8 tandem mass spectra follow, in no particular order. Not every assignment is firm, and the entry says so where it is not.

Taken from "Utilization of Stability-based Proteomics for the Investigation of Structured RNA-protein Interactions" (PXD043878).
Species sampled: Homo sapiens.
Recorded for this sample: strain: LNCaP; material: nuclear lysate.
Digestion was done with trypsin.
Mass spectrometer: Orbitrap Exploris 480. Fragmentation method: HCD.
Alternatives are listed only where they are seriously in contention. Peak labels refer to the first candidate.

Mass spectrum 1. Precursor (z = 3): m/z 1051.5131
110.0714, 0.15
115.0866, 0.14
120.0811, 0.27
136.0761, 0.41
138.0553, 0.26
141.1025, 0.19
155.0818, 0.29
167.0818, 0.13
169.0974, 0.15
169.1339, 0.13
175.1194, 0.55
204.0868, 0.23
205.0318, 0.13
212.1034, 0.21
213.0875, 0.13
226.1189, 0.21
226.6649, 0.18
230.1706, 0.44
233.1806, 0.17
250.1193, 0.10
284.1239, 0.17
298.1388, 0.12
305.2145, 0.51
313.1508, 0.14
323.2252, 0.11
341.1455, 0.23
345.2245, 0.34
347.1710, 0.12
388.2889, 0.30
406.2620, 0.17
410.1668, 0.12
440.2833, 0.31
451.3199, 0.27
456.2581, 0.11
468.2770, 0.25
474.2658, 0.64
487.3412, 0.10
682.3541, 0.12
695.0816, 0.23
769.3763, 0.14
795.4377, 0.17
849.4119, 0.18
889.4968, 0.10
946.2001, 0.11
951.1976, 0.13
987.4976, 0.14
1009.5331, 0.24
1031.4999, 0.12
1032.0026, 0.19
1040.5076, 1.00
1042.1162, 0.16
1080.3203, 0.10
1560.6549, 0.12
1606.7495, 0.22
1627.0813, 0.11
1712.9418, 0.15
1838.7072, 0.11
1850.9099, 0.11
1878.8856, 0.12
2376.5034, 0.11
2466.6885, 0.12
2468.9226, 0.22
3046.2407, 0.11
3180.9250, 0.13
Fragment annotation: 175.12: y1 +R | 345.22: y3 +GL | 474.27: y4 +E | 849.41: y7 +PYD | 769.38: y14 2+ | 1040.51: y20 2+ | 468.28: b1 +(tmtpro)-Y | 456.26: y4-H2O | 987.50: y8-H2O | 1606.75: y15-H2O | 1031.50: y20-H2O 2+ | 1032.00: y20-NH3 2+ | 682.35: b3-CH4SO | 795.44: b4-CH4SO | 1009.53: b6-CH4SO | 440.28: a1 | 226.12: internal-GPA | 284.12: internal-DPA | 313.15: internal-SGPA | 136.08: imm. Y | 305.21: cleaved tag
Call: (tmtpro)-YMM(ox)IVDPAISSSGPAGSYRPYDEGLR (0.55); or (tmtpro)-YM(ox)MIVDPAISSSGPAGSYRPYDEGLR (0.35)

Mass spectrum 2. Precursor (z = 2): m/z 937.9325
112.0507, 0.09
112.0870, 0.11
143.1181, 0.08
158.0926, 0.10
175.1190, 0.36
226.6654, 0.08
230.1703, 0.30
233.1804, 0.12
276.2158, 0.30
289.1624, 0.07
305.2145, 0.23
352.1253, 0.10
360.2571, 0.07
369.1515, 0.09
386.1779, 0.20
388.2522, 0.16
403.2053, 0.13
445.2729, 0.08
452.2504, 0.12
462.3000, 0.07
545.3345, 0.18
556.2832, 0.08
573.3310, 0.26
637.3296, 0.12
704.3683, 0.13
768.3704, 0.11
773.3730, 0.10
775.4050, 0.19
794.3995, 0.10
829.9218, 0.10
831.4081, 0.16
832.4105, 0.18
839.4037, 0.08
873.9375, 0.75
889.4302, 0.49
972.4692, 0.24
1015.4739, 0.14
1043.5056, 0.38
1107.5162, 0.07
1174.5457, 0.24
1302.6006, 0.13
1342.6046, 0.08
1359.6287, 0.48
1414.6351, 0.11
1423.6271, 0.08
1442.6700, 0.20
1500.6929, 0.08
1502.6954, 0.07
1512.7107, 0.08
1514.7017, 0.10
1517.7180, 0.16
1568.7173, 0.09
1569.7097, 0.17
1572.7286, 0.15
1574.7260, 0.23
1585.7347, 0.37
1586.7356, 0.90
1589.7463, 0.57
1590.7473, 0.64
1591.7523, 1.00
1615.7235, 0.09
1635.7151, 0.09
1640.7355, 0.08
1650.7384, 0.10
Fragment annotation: 175.12: y1 +R | 289.16: y2 +N | 403.21: y3 +N | 832.41: y8 | 889.43: y9 +G | 1423.63: y14 | 452.25: b1 +(tmtpro)-M(ox) | 637.33: b3 +GQ | 768.37: b4 +M | 839.40: b5 +A | 158.09: y1-NH3 | 386.18: y3-NH3 | 556.28: y5-NH3 | 972.47: y10-CH4SO | 1043.51: y11-CH4SO | 1174.55: y12-CH4SO | 1302.60: y13-CH4SO | 1359.63: y14-CH4SO | 445.27: b2-CH4SO | 573.33: b3-CH4SO | 704.37: b4-CH4SO | 775.41: b5-CH4SO | 112.09: imm. R-NH3 | 305.21: cleaved tag
Call: (tmtpro)-M(ox)GQMAM(ox)GGAMGINNR (0.98)
Calculated mass: 1873.8592 Da; Intensity explained: 35%; Backbone bonds with an ion: 9 of 14

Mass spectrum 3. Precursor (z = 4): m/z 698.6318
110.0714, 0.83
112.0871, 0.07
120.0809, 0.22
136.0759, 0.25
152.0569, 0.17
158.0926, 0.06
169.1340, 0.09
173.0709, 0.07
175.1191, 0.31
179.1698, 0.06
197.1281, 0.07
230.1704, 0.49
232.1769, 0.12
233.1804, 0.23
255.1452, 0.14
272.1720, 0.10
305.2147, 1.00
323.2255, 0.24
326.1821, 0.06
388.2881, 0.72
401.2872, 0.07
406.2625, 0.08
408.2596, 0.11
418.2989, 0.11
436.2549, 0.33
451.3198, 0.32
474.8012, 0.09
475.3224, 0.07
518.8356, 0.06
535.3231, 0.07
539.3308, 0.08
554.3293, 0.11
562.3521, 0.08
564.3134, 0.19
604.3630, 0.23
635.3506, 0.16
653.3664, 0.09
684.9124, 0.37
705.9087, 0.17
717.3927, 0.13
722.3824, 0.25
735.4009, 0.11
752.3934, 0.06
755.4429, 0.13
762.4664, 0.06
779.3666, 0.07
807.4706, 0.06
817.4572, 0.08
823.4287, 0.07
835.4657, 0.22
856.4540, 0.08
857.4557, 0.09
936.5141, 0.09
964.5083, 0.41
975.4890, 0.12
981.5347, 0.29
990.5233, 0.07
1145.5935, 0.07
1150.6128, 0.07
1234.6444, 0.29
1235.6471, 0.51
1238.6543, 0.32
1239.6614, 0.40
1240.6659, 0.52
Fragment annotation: 451.32: y1 +K(tmtpro) | 474.80: y5 2+ | 653.37: y8 2+ +PME | 436.25: b1 +(tmtpro)-M | 535.32: b2 +V | 408.26: a1 | 112.09: imm. R-NH3 | 120.08: imm. F | 305.21: cleaved tag
Call: (tmtpro)-MVEM(ox)QK(tmtpro)DPMEPPRFK(tmtpro) (0.85); or (tmtpro)-MVEMQK(tmtpro)DPM(ox)EPPRFK(tmtpro) (0.05)
Calculated mass: 2790.5052 Da; Intensity explained: 18%; Backbone bonds with an ion: 5 of 14

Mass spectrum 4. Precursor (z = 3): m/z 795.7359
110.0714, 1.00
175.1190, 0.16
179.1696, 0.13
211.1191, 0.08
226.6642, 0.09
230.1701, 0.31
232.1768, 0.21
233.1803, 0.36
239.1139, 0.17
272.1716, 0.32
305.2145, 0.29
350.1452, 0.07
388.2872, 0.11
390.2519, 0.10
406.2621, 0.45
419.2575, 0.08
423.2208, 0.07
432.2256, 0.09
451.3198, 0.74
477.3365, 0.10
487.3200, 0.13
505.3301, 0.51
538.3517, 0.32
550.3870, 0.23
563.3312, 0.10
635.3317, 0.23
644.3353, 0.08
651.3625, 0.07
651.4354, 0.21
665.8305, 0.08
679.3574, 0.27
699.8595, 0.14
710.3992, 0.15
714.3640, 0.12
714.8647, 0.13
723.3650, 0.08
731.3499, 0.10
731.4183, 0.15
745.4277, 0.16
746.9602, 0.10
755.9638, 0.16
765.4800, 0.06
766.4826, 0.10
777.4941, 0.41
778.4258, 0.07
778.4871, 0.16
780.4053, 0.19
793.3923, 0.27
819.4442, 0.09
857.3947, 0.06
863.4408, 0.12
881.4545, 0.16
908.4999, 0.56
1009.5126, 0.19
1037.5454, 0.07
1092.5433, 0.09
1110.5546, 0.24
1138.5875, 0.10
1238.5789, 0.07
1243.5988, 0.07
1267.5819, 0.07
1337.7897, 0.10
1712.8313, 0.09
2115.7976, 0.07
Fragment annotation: 451.32: y1 +K(tmtpro) | 538.35: y2 +S | 710.40: y4 +GD | 908.50: y6 +PT | 1037.55: y7 +E | 1138.59: y8 +T | 406.26: b1 +(tmtpro)-T | 679.36: b4 +SGE | 780.41: b5 +T | 881.45: b6 +T | 1009.51: b7 +Q | 1110.55: b8 +T | 863.44: b6-H2O | 1092.54: b8-H2O | 665.83: b10-H2O 2+ | 651.36: a4 | 211.12: internal-TH-CO | 239.11: internal-TH | 110.07: imm. H | 305.21: cleaved tag
Call: (tmtpro)-TSGETTQTHTEPTGDSK(tmtpro) (0.99)
Calculated mass: 2384.1953 Da; Intensity explained: 45%; Backbone bonds with an ion: 12 of 16

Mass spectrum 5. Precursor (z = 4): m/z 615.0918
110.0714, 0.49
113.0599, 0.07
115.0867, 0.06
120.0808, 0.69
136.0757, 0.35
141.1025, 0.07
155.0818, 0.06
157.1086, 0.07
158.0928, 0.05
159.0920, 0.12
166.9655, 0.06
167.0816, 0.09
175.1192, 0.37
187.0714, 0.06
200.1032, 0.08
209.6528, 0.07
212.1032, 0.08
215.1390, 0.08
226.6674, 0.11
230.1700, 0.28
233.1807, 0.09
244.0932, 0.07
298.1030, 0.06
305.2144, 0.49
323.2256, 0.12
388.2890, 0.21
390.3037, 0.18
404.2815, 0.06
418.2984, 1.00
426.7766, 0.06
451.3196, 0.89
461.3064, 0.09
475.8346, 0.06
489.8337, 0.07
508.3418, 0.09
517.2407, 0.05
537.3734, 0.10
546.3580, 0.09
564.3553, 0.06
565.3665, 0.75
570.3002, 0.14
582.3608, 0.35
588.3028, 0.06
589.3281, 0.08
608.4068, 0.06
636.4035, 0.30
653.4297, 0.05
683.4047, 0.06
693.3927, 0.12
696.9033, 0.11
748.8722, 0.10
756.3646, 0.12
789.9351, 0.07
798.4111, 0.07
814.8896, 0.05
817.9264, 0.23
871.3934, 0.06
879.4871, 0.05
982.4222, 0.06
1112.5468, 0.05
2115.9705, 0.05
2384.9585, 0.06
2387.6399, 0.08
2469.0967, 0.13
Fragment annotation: 451.32: y1 +K(tmtpro) | 582.36: y2 +M | 696.90: y9 2+ | 789.94: y11 2+ +GE | 418.30: b1 +(tmtpro)-I | 565.37: b2 +F | 636.40: b3 +A | 879.49: b5 +QD | 817.93: b12 2+ | 693.39: y3-NH3 | 390.30: a1 | 537.37: a2 | 608.41: a3 | 187.07: internal-GE | 200.10: internal-AQ | 244.09: internal-QD | 120.08: imm. F | 305.21: cleaved tag
Call: (tmtpro)-IFAQDGEGQRIDIQMK(tmtpro) (0.99)
Calculated mass: 2456.3343 Da; Intensity explained: 54%; Backbone bonds with an ion: 8 of 15

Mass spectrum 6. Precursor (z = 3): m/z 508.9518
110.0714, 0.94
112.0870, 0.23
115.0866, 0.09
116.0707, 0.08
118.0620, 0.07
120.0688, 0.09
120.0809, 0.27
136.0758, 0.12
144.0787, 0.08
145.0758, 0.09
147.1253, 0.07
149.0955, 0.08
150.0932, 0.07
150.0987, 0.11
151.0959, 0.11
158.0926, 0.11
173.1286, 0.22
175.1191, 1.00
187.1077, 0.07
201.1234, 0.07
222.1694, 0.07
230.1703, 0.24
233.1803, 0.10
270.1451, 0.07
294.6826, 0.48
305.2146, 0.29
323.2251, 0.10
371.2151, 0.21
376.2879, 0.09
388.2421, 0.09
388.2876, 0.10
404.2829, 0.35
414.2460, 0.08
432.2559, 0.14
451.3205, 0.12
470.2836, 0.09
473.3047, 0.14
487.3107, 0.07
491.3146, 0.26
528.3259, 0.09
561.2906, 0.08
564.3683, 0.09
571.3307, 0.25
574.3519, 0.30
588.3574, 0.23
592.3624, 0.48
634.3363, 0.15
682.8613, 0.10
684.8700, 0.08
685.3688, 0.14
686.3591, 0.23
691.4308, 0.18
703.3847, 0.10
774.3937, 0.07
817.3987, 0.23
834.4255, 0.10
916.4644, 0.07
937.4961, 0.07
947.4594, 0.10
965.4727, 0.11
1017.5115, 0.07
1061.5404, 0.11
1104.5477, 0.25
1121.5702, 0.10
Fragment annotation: 175.12: y1 +R | 388.24: y3 +GR | 487.31: y4 +V | 588.36: y5 +T | 294.68: y5 2+ | 703.38: y6 +D | 834.43: y7 +M | 1121.57: y10 +STV | 561.29: y10 2+ | 404.28: b1 +(tmtpro)-V | 491.31: b2 +S | 592.36: b3 +T | 691.43: b4 +V | 937.50: b6 +MD | 158.09: y1-NH3 | 371.22: y3-NH3 | 470.28: y4-NH3 | 571.33: y5-NH3 | 685.37: y6-H2O | 686.36: y6-NH3 | 817.40: y7-NH3 | 916.46: y8-NH3 | 1017.51: y9-NH3 | 1104.55: y10-NH3 | 473.30: b2-H2O | 574.35: b3-H2O | 376.29: a1 | 564.37: a3 | 173.13: internal-TV-CO | 201.12: internal-TV | 414.25: internal-TVGR | 112.09: imm. R-NH3 | 305.21: cleaved tag
Call: (tmtpro)-VSTVMDTVGRR (0.99)
Calculated mass: 1523.8415 Da; Intensity explained: 62%; Backbone bonds with an ion: 9 of 10

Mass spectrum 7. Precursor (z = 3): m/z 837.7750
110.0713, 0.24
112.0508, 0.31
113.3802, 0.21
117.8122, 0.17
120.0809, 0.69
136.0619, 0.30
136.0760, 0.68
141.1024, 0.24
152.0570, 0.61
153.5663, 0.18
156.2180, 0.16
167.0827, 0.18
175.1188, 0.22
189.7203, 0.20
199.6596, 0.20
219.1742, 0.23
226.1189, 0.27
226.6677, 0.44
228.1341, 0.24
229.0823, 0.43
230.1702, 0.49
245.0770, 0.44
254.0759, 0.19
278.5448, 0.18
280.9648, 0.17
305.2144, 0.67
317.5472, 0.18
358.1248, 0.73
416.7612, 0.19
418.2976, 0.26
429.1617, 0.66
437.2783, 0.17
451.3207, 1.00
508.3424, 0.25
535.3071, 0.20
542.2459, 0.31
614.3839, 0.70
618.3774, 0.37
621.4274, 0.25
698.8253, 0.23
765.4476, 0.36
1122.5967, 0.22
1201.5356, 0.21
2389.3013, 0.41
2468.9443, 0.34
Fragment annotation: 451.32: y1 +K(tmtpro) | 614.38: y2 +Y | 229.08: b2 +(ac)-AD | 358.12: b3 +E | 429.16: b4 +A | 542.25: b5 +L | 110.07: imm. H | 120.08: imm. F | 136.08: imm. Y | 305.21: cleaved tag
Call: (ac)-ADEALFLLLHNEM(ox)VSGVYK(tmtpro) (0.90)
Calculated mass: 2510.3052 Da; Intensity explained: 40%; Backbone bonds with an ion: 6 of 18

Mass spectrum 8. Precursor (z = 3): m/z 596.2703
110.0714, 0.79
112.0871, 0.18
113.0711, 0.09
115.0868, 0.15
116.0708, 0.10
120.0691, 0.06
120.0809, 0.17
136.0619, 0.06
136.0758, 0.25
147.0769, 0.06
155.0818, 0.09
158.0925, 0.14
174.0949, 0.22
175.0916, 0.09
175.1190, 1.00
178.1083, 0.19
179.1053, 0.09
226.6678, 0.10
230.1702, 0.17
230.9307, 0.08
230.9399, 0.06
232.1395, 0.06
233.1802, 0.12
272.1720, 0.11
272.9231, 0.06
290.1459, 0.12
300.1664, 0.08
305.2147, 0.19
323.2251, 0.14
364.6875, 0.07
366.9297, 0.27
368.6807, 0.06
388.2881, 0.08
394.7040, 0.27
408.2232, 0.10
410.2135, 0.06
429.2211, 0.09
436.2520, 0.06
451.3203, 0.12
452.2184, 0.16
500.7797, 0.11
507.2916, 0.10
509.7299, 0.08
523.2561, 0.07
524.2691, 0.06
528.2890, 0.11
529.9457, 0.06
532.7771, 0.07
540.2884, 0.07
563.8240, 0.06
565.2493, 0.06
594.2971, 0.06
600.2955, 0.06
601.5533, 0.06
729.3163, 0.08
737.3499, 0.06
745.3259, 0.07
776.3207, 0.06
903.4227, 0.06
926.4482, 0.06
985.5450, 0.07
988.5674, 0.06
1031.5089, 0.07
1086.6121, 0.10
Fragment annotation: 175.12: y1 +R | 290.15: y2 +D | 394.70: y6 2+ | 903.42: y7 +D | 452.22: y7 2+ | 509.73: y8 2+ +D | 408.22: b1 +(tmtpro)-C | 507.29: b2 +V | 158.09: y1-NH3 | 429.22: y3-NH3 | 528.29: y4-NH3 | 112.09: imm. R-NH3 | 305.21: cleaved tag
Call: (tmtpro)-CVM(ox)DDDNEVRDR (0.99)
Calculated mass: 1785.7946 Da; Intensity explained: 32%; Backbone bonds with an ion: 7 of 11